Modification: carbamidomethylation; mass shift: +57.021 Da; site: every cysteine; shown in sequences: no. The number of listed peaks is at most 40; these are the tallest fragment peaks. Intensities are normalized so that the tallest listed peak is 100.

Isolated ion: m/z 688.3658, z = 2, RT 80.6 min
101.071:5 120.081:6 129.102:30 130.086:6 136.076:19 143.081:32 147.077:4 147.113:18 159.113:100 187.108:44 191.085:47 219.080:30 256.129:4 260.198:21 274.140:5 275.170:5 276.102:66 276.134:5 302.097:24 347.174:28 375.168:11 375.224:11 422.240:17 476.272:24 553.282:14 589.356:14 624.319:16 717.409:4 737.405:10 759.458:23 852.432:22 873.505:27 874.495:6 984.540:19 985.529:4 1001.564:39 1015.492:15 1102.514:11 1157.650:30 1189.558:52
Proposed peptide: SMGVQNGLLTDIK [confident, 99%]
Elemental formula: C58H102N16O20S
Calculated monoisotopic mass: 1374.7177 Da
Share of listed intensity explained: 52%
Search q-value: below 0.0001
From protein: Alanine--tRNA ligase (alaS, A0A3Q8CX99)
Position in protein: 444-456
Taxon: Liquorilactobacillus hordei
Identified fragments:
b3 276.102
a2 191.085
y9 1001.564
b2 219.080
y1-18 129.102
y11 1157.650
a4 347.174
y8 873.505
y4 476.272
y7 759.458
y2 260.198
y9-17 984.540
y1 147.113
y5 589.356
y3 375.224
b4 375.168
y1-17 130.086
Q immonium 101.071
Apparently also in the isolation window: SVSSYDLAMFQK, charge 2, m/z 688.33; its peaks: b2 187.108, b3 274.140, y2 275.170, y3 422.240, y4 553.282, y5 624.319, y6 737.405, y7 852.432, y8 1015.492, y10 1189.558

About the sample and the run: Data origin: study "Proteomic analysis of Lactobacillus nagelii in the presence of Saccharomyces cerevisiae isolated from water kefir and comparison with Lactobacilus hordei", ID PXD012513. Sample details: organism: Liquorilactobacillus hordei; strain: TMW 1.1822; material: whole culture cells; treatment: none (single culture); time: 10 hour; medium: water kefir medium. The digestion used trypsin. Fragmentation: HCD; instrument: Q Exactive HF.